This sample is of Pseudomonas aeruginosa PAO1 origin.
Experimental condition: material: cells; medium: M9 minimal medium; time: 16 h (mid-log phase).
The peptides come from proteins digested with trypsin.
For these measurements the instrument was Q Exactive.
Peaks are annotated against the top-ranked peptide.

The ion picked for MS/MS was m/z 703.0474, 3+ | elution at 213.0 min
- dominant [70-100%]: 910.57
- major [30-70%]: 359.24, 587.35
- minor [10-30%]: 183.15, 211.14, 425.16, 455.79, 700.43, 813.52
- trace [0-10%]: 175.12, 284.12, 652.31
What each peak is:
175.12: y(1)
359.24: y(3)
587.35: y(5)
700.43: y(6)
813.52: y(7)
910.57: y(8)
455.79: y(8)^2
652.31: b(6)
183.15: int(PL-CO)
211.14: int(PL)
Match: FGGQYVAETLMPLILDLAR, probability 90%
Calculated mass: 2106.1183 Da | Matched intensity: 94% | Bonds covered: 7 of 18 | Species: Pseudomonas aeruginosa